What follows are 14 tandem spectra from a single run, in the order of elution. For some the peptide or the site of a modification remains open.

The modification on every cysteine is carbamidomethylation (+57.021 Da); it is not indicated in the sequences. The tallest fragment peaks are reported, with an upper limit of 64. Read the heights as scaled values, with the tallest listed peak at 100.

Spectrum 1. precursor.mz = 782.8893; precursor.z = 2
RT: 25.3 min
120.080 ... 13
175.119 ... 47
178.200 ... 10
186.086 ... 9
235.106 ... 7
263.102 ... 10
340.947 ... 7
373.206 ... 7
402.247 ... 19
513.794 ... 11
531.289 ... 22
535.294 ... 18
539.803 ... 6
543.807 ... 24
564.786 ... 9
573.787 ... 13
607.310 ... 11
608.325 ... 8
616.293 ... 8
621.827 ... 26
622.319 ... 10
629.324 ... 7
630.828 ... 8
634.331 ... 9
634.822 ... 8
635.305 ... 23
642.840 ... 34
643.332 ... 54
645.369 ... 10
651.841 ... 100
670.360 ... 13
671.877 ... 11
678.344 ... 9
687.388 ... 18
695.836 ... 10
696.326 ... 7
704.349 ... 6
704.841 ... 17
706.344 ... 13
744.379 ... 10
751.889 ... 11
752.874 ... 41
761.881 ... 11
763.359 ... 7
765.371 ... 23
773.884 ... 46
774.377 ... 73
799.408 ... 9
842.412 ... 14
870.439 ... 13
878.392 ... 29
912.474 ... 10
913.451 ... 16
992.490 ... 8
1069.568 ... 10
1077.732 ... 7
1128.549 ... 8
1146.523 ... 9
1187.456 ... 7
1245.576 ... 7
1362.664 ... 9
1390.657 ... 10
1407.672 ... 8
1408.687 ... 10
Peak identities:
y1 +R	175.119
y3 +VQ	402.247
y4 +E	531.289
y5 +R	687.388
y10 2+	608.325
y11 2+ +S	651.841
b2 +FD	263.102
b5 +SE[Methyl]K[Methyl]	635.305
b6 +A	706.344
b7 +G	763.359
b8 +D	878.392
b12	1390.657
b12 2+	695.836
y5-NH3	670.360
y7-NH3	842.412
y8-H2O	912.474
y8-NH3	913.451
y11-H2O 2+	642.840
y11-NH3 2+	643.332
b10-NH3	1146.523
b11-NH3	1245.576
a2	235.106
a5	607.310
a6	678.344
a12	1362.664
precursor-H2O 2+	773.884
precursor-NH3 2+	774.377
internal SE[Methyl]K[Methyl]	373.206
Imm-F	120.080
Suggested sequence: FDSE[Methyl]K[Methyl]AGDREVQR
Confidence in the match: 85%

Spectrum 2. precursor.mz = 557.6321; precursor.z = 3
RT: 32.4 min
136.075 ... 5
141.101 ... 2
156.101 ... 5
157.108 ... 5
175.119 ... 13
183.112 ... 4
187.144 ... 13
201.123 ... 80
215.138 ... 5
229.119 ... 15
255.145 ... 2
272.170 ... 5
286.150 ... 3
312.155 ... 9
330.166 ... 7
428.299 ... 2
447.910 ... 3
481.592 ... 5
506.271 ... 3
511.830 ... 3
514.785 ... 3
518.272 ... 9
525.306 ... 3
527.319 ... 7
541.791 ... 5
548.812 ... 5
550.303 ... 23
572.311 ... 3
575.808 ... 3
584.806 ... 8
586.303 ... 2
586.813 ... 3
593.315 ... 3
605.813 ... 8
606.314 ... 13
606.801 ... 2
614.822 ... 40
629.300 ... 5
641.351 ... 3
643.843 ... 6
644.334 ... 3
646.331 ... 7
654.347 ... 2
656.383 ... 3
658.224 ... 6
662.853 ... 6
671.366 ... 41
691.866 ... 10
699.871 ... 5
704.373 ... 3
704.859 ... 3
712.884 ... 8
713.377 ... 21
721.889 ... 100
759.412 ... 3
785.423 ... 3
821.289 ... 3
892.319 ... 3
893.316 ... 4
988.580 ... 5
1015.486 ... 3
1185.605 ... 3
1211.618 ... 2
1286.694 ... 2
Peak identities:
y1 +R	175.119
y2 +P	272.170
y3 +K[Dimethyl]	428.299
y5 +NN	656.383
y6 +E	785.423
y8 2+ +SR	514.785
y9 2+ +A	550.303
y10 2+ +E	614.822
y11 2+ +L	671.366
y11 3+	447.910
y12 2+ +T	721.889
y12 3+	481.592
b2 +DI	229.119
b3 +T	330.166
y1-H2O	157.108
y2-NH3	255.145
y8-NH3 2+	506.271
y9-NH3 2+	541.791
y10-NH3	1211.618
y10-H2O 2+	605.813
y10-NH3 2+	606.314
y11-NH3 2+	662.853
y12-H2O 2+	712.884
y12-NH3 2+	713.377
b3-H2O	312.155
a2	201.123
internal IT-CO	187.144
internal IT	215.138
internal RE	286.150
Suggested sequence: DITLEASRENNK[Dimethyl]PR
Confidence in the match: 90%

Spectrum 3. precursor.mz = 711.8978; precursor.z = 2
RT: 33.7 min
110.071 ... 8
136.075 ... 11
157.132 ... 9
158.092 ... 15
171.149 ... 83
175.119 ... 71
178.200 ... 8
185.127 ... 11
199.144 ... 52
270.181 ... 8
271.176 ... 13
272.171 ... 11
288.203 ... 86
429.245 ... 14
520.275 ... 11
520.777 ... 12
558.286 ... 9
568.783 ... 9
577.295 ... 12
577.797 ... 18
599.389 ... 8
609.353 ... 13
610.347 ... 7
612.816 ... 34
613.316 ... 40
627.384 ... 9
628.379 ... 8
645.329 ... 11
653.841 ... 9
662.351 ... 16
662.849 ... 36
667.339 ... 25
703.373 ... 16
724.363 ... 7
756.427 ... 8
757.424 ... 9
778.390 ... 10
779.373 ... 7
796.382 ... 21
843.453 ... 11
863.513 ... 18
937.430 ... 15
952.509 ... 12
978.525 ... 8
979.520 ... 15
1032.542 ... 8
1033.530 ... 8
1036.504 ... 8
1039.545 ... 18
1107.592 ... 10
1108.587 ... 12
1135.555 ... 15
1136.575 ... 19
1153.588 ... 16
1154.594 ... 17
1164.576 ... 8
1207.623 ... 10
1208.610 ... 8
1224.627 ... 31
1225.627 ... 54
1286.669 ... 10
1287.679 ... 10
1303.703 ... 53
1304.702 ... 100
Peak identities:
y1 +R	175.119
y2 +P	272.171
y5 +VTH	609.353
y6 +D	724.363
b2 +[Dimethyl]-GV	185.127
b4 +MI	429.245
y1-NH3	158.092
a2	157.132
precursor-NH3 2+	703.373
Imm-H	110.071
Suggested sequence: [Dimethyl]-GVMINK[Dimethyl]DVTHPR
Confidence in the match: 40%

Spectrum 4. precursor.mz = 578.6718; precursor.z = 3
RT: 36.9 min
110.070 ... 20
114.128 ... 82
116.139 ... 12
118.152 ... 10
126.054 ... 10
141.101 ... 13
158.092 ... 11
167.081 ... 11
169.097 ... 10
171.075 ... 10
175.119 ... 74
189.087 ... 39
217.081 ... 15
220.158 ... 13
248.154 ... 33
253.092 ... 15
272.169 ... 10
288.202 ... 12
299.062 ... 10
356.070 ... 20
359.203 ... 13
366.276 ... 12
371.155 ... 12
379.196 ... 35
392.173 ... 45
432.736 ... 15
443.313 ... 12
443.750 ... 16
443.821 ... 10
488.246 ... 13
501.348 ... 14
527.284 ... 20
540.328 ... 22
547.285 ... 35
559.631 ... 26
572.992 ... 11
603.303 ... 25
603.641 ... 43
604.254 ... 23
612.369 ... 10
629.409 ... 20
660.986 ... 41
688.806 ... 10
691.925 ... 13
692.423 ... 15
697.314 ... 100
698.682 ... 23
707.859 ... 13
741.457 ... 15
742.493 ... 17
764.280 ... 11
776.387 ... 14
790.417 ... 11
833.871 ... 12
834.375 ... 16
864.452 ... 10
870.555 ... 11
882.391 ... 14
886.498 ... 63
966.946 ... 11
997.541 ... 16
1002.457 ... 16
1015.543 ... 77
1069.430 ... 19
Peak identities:
y1 +R	175.119
y2 +I	288.202
y4 +GK[Dimethyl]	501.348
y5 +Q	629.409
y6 +L	742.493
y7 +Q	870.555
y11 2+	691.925
y12 2+ +V	741.457
y13 3+ +H	540.328
b2 +DH	253.092
b7	864.452
b7 2+	432.736
y1-NH3	158.092
b8-NH3 2+	488.246
precursor-NH3 3+	572.992
Imm-H	110.070
y11 2+ isotope	692.423
Suggested sequence: DHVK[Dimethyl]EVQQLQGK[Dimethyl]IR
Confidence in the match: 85%

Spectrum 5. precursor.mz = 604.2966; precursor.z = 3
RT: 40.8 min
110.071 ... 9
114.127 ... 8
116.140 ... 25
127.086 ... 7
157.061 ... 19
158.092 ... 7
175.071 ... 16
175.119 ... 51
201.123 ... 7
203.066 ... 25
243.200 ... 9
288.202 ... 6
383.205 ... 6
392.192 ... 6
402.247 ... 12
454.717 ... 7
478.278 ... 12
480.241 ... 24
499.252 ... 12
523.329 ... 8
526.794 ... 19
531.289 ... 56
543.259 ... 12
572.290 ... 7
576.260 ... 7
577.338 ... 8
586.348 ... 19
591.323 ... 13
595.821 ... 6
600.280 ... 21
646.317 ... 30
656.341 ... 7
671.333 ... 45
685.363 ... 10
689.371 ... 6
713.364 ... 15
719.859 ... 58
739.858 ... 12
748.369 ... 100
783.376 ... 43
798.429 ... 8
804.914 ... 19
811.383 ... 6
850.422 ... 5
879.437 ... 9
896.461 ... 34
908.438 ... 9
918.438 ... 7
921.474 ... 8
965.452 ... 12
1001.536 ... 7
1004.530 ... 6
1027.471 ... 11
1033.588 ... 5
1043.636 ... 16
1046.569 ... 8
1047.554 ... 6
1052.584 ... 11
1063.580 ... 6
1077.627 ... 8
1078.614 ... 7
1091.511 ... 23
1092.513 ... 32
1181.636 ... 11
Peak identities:
y1 +R	175.119
y2 +L	288.202
y3 +N	402.247
y4 +E	531.289
y5 +D	646.317
y6 +H	783.376
y6 2+	392.192
y7 +I	896.461
y8 +K[Dimethyl]	1052.584
y8 2+	526.794
y9 +E	1181.636
y9 2+	591.323
y10 2+ +C	671.333
y11 2+ +P	719.859
y12 2+ +G	748.369
y12 3+	499.252
y13 2+ +L	804.914
b2 +SD	203.066
y1-NH3	158.092
y7-NH3	879.437
y12-NH3 2+	739.858
a2	175.071
internal PCEK[Dimethyl]	543.259
internal PCEK[Dimethyl]I	656.341
Imm-H	110.071
Suggested sequence: SDLGPCEK[Dimethyl]IHDENLR
Confidence in the match: 90%

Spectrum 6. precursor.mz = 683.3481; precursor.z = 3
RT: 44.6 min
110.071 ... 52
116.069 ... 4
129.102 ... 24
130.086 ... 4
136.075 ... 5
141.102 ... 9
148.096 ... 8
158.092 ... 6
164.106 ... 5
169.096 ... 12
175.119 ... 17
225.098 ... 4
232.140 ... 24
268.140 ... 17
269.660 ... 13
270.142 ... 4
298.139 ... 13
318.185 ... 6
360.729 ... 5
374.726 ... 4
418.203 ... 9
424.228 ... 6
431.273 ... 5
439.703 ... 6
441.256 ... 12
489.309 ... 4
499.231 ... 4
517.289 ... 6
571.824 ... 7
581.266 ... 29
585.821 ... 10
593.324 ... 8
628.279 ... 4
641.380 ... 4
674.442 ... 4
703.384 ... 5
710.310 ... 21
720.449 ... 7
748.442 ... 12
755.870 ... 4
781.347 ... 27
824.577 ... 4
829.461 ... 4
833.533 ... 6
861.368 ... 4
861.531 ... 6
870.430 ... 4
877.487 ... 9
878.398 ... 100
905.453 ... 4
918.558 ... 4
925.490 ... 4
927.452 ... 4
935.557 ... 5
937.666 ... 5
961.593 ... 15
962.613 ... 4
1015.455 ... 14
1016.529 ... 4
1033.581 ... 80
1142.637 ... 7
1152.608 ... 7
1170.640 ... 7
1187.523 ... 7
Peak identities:
y1 +R	175.119
y2 +G	232.140
y4 +GE	418.203
y5 +Y	581.266
y6 +E	710.310
y7 +A	781.347
y8 +P	878.398
y8 2+	439.703
y9 +H	1015.455
y11 +GD	1187.523
y14 2+ +PLL	755.870
b3 +QR[Dimethyl]Q	441.256
b4 2+ +P	269.660
b5 2+ +P	318.185
b6 +L	748.442
b6 2+	374.726
b7 +L	861.531
b7 2+	431.273
b8 +G	918.558
b9 +D	1033.581
b9 2+	517.289
b10 +H	1170.640
b10 2+	585.821
y1-NH3	158.092
y8-NH3	861.368
y9-H2O 2+	499.231
b2-H2O 2+	148.096
b3-NH3	424.228
b10-H2O	1152.608
a6	720.449
a7	833.533
a10	1142.637
internal PA-CO	141.102
internal PA	169.096
internal PAE	298.139
internal PPLLGD	593.324
Imm-H	110.071
Imm-Y	136.075
Suggested sequence: QR[Dimethyl]QPPLLGDHPAEYGEGR
Confidence in the match: 70%

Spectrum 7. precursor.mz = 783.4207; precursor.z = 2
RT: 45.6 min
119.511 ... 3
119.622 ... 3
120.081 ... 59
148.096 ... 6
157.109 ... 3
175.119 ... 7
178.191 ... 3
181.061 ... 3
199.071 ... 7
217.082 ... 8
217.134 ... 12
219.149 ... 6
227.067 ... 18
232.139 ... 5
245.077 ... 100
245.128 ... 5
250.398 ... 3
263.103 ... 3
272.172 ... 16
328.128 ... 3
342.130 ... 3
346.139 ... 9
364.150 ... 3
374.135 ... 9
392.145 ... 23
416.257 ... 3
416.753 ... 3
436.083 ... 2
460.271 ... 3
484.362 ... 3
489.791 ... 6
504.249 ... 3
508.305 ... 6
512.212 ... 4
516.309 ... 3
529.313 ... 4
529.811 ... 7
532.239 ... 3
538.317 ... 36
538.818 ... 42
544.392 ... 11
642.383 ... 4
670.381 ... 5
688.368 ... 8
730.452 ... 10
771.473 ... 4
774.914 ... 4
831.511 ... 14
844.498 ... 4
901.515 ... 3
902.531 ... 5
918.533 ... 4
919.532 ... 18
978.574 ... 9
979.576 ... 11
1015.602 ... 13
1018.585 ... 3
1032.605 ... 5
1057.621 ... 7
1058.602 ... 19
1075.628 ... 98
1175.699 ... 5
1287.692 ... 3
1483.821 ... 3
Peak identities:
y1 +R	175.119
y2 +G	232.139
y4 +K[Dimethyl]K[Dimethyl]	544.392
y6 +GE	730.452
y7 +T	831.511
y7 2+	416.257
y8 +F	978.574
y8 2+	489.791
y9 +P	1075.628
y9 2+	538.317
b2 +ED	245.077
b3 +F	392.145
y1-H2O	157.109
y9-H2O	1057.621
y9-NH3	1058.602
y9-H2O 2+	529.313
b2-H2O	227.067
b3-H2O	374.135
a2	217.082
a3	364.150
precursor-NH3 2+	774.914
internal PF-CO	217.134
internal PF	245.128
internal DF	263.103
internal PFTGE	532.239
internal PFTGEK[Dimethyl]	688.368
Imm-F	120.081
y9 2+ isotope	538.818
Suggested sequence: EDFVPFTGEK[Dimethyl]K[Dimethyl]GR
Confidence in the match: 90%

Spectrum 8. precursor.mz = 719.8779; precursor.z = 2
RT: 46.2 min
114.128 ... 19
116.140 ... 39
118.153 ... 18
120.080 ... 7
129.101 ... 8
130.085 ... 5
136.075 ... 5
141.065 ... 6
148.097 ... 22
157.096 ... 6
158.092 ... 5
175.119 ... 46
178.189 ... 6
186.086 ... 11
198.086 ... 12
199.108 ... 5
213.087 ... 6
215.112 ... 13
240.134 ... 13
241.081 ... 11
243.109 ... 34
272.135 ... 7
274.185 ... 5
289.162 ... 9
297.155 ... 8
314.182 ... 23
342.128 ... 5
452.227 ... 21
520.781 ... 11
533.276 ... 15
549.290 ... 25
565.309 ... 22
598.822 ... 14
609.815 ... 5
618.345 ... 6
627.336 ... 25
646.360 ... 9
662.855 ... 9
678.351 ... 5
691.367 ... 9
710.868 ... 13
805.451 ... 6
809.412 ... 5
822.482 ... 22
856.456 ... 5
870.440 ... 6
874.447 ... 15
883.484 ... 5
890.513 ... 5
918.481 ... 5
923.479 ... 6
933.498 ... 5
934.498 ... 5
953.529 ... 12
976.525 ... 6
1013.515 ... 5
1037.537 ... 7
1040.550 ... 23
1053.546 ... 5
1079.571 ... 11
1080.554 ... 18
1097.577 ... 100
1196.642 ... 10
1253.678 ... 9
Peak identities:
y1 +R	175.119
y3 +GG	289.162
y4 +Y	452.227
y5 +I	565.309
y7 +TK[Dimethyl]	822.482
y8 +M	953.529
y9 +S	1040.550
y9 2+	520.781
y10 +G	1097.577
y10 2+	549.290
y11 +V	1196.642
y11 2+	598.822
y12 +G	1253.678
y12 2+	627.336
y13 2+ +A	662.855
y14 2+ +G	691.367
b3 +GGA	186.086
b4 +G	243.109
b10	874.447
y2-NH3	215.112
y3-NH3	272.135
y7-NH3	805.451
y10-H2O	1079.571
y10-NH3	1080.554
a3	158.092
precursor-H2O 2+	710.868
internal GV-CO	129.101
internal GV	157.096
Imm-Y	136.075
Suggested sequence: GGAGVGSMTK[Dimethyl]IYGGR
Confidence in the match: 90%

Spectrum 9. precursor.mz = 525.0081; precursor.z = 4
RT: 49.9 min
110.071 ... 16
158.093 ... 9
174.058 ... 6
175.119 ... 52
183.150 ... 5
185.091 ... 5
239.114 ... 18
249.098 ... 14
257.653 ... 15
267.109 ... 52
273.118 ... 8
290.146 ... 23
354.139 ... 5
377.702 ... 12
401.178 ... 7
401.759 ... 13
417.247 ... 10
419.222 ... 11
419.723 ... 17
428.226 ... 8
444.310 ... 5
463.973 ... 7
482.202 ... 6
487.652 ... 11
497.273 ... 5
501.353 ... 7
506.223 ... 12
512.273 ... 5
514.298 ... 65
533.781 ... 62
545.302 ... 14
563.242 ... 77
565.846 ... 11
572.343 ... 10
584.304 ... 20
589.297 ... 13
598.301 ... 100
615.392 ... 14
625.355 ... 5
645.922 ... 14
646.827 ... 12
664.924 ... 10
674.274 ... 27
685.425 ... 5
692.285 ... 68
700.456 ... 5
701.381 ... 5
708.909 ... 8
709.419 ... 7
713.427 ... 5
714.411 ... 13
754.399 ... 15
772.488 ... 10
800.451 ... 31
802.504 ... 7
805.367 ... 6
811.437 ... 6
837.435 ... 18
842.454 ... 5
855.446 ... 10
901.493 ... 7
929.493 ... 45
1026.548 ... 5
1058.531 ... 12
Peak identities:
y1 +R	175.119
y2 +D	290.146
y4 +SE	506.223
y5 +G	563.242
y6 +E	692.285
y7 +L	805.367
b2 +HE	267.109
b3 +S	354.139
b5 +GA	482.202
b8 2+ +SIK[Dimethyl]	419.723
b10 2+ +ID	533.781
b11 2+ +E	598.301
b12 2+ +P	646.827
y1-NH3	158.093
y2-NH3	273.118
y3-H2O	401.178
y6-H2O	674.274
b2-H2O	249.098
b11-H2O 2+	589.297
a2	239.114
Imm-H	110.071
Suggested sequence: HESGASIK[Dimethyl]IDEPLEGSEDR
Confidence in the match: 85%

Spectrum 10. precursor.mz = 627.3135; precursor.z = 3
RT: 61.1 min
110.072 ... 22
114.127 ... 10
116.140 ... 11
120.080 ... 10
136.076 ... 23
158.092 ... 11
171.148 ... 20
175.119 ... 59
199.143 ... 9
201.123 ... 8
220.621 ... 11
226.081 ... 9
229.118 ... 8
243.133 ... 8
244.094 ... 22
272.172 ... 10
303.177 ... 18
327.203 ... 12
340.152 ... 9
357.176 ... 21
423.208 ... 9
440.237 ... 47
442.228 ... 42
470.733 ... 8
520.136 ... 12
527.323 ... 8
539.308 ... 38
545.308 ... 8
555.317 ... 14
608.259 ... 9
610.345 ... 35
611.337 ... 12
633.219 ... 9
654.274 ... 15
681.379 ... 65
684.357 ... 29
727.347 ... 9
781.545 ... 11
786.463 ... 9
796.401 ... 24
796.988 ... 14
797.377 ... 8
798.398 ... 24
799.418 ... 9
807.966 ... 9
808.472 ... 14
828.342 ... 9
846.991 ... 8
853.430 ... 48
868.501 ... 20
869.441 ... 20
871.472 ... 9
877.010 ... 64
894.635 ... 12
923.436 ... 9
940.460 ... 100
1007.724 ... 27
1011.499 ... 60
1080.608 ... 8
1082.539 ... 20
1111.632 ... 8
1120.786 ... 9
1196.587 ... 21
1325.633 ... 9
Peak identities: no ion series assigned
Suggested sequence: unassigned

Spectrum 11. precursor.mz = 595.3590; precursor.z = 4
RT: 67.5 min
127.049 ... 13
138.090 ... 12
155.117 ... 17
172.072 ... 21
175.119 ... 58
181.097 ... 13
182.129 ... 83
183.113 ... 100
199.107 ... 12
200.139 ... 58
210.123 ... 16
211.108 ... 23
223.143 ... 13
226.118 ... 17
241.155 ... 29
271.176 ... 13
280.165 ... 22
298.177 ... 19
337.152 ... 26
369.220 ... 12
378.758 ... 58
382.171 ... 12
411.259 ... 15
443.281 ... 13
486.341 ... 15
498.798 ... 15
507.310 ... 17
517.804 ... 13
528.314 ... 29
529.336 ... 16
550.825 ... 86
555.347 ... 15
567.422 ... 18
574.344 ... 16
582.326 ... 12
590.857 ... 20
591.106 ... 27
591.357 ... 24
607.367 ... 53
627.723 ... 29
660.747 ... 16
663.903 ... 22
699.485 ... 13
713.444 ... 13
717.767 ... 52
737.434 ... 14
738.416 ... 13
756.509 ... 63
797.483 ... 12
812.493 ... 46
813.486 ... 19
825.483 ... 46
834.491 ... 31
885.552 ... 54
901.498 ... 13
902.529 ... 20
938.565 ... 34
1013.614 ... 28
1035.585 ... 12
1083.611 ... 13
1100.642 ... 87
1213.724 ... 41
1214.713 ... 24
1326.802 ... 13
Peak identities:
y1 +R	175.119
y4 +VVI	486.341
y6 +GK[Dimethyl]	699.485
y7 +G	756.509
y7 2+	378.758
y8 +E	885.552
y8 2+	443.281
y9 +Q	1013.614
y9 2+	507.310
y10 +S	1100.642
y10 2+	550.825
y11 +I	1213.724
y11 2+	607.367
y12 +I	1326.802
y12 2+	663.903
y13 2+ +V	713.444
y15 2+ +PT	812.493
y17 3+ +TK[Dimethyl]	627.723
y18 3+ +V	660.747
y20 3+ +GN	717.767
y2-NH3	271.176
y9-NH3 2+	498.798
y10-NH3	1083.611
b2-H2O	210.123
b2-NH3	211.108
b4-NH3	382.171
b7-H2O	737.434
b7-NH3	738.416
b7-H2O 2+	369.220
b8-H2O	834.491
b10-NH3	1035.585
b10-H2O 2+	517.804
b11-H2O 2+	574.344
a2	200.139
precursor-H2O 4+	590.857
precursor-NH3 4+	591.106
internal GN	172.072
internal PT-H2O	181.097
internal PT	199.107
internal PTV-H2O	280.165
internal PTV	298.177
internal PTVI	411.259
precursor-NH3 4+ isotope	591.357
Suggested sequence: QVGNVTK[Dimethyl]PTVIISQEGGK[Dimethyl]VVIR
Confidence in the match: 85%

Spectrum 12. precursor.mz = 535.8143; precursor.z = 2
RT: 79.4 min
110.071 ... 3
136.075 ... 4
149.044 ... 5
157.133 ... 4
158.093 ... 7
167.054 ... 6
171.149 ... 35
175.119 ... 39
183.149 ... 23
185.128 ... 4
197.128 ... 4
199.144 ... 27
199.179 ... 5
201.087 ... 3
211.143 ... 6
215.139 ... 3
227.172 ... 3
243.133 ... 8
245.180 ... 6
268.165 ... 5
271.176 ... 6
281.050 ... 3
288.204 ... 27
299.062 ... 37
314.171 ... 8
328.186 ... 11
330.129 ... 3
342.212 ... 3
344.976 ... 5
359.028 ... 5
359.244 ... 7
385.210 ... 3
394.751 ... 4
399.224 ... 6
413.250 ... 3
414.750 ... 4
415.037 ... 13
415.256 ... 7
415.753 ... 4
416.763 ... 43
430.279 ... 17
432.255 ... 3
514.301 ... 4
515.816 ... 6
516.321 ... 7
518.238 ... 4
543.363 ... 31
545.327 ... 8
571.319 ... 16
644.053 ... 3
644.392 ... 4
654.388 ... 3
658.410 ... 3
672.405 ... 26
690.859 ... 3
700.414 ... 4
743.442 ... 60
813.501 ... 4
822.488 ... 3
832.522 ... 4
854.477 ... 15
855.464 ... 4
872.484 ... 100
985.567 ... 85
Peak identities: no ion series assigned
Suggested sequence: no confident match

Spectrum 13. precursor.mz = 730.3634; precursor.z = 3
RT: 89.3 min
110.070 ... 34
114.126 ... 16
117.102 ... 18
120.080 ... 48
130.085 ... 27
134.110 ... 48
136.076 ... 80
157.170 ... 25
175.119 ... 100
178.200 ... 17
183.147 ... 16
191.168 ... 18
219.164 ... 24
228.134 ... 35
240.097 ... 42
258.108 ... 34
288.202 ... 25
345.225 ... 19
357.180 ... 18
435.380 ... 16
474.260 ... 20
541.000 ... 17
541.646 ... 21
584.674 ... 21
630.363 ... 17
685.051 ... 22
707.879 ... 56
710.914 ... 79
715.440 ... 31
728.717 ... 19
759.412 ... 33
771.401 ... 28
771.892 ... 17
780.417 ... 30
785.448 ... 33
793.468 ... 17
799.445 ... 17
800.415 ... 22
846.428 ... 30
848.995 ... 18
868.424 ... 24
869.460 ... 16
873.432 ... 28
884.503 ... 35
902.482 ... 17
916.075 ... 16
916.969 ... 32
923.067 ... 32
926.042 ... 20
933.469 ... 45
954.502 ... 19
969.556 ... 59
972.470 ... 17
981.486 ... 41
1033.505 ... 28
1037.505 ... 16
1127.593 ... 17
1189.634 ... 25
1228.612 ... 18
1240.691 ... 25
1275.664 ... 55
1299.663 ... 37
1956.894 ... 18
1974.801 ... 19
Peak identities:
y1 +R	175.119
y2 +L	288.202
y7	902.482
y8 +M	1033.505
y9 +K[Dimethyl]	1189.634
y12 2+ +ELQ	780.417
y14 2+ +AD	873.432
y15 2+ +S	916.969
y16 2+ +E	981.486
b2 +VQ	228.134
b3 +E	357.180
y10-H2O	1299.663
y12-H2O 2+	771.401
y12-NH3 2+	771.892
y16-H2O 2+	972.470
Suggested sequence: VQESADELQK[Dimethyl]MLQEDELR
Confidence in the match: 40%

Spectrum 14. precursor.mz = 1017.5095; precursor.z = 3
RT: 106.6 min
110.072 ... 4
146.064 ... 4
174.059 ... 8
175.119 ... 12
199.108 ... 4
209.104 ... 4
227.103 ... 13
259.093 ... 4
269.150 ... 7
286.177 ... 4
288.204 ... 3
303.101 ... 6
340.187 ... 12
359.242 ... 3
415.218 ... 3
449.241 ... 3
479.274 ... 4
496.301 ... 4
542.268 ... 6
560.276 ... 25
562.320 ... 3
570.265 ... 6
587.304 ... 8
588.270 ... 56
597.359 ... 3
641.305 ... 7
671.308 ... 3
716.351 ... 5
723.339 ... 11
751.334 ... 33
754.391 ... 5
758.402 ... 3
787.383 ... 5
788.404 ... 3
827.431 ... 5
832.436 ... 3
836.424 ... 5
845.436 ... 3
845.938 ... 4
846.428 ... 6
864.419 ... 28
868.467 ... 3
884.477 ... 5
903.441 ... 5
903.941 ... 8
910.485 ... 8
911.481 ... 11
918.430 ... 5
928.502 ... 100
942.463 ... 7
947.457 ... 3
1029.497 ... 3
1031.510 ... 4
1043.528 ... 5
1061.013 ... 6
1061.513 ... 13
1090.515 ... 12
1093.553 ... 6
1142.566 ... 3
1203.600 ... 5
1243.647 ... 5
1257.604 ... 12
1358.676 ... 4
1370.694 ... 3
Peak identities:
y1 +R	175.119
y2 +L	288.204
y3 +A	359.242
y4 +H	496.301
y8	928.502
y9 +D	1043.528
y11 +SL	1243.647
y12 +D	1358.676
y4-NH3	479.274
y8-H2O	910.485
y8-NH3	911.481
internal LPE	340.187
internal EEK[Dimethyl]	415.218
internal EK[Dimethyl]Y	449.241
internal PELMA	542.268
internal PSFTH	570.265
internal PSFTHA	641.305
internal PELMAE	671.308
Imm-H	110.072
Suggested sequence: [Dimethyl]-M[Oxidation]EEK[Dimethyl]YLPELMAEK[Dimethyl]DSLDPSFTHALR
Confidence in the match: 30%
Other contenders: [Dimethyl]-MEEK[Dimethyl]YLPELM[Oxidation]AEK[Dimethyl]DSLDPSFTHALR (10%)
These differ only in where the modification sits.

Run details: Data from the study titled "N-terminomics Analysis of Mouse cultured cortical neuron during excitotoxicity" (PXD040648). The material is from Mus musculus. Recorded for this sample: strain: C57BL/6; material: primary cortical neurons (embryonic, 7 days in vitro); medium: neurobasal medium with B27; extract: N-terminal peptide enrichment (TAILS); fraction: fraction 2. Protein digestion was performed with trypsin. Spectra were recorded on LTQ Orbitrap using HCD fragmentation.